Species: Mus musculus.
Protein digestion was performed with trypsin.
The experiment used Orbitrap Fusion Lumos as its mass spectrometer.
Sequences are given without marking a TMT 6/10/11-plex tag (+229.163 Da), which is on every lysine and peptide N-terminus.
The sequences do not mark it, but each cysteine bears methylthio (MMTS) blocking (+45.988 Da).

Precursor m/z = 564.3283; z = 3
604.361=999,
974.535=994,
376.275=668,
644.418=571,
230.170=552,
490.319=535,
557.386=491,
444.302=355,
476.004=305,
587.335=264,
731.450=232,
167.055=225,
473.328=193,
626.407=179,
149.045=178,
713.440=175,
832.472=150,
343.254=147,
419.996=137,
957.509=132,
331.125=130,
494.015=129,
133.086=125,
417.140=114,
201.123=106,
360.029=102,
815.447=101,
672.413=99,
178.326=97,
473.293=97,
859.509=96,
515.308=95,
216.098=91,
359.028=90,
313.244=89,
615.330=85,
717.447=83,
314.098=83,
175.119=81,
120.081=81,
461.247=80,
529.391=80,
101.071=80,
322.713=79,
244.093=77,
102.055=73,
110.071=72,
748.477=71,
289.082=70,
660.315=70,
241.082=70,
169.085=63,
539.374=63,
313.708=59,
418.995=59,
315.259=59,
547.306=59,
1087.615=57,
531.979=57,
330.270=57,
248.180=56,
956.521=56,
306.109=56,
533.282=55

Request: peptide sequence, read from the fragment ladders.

Precursor m/z = 564.3283, charge = 3+, neutral mass = 1689.963 Da.

Reading from the C-terminal end, the y series starts at water plus a proton (19.018):
y1 376.275: +357.257 = K(+229.16)
y2 490.319: +114.044 = N
y3 604.361: +114.042 = N
y4 717.447: +113.086 = L/I
y5 832.472: +115.025 = D
From the last y ion to the intact peptide (MH+): 858.50 = a gap (residues unknown)

With a proton (1.007) as the starting point, the b ladder from the N-terminus reads:
b1 343.254: +342.247 = L/I with the terminal +229.16
b2 444.302: +101.048 = T
b3 557.386: +113.084 = L/I
b4 644.418: +87.032 = S
b5 731.450: +87.032 = S
b6 859.509: +128.059 = Q
b7 974.535: +115.026 = D
b8 1087.615: +113.080 = L/I
Interval from the last b ion to the full peptide (MH+ less H2O): 585.34 = a gap (residues unknown)

The peptide assignment is ITLSSQDINNK, for which the calculated mass is 1689.967 Da. Note that the steps do not separate L from I.

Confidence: 99%
Peak labels:
y1 376.275
y2 490.319
y3 604.361
y4 717.447
y5 832.472
b1 343.254
b2 444.302
b3 557.386
b4 644.418
b5 731.450
b6 859.509
b7 974.535
b8 1087.615
y2-NH3 473.293
y3-NH3 587.335
y5-NH3 815.447
b3-H2O 539.374
b4-H2O 626.407
b5-H2O 713.440
b7-H2O 956.521
b7-NH3 957.509
a1 315.259
a3 529.391
internal-LS 201.123
internal-SQ 216.098
internal-QD 244.093
internal-SQD 331.125
imm. Q 101.071
cleaved tag 230.170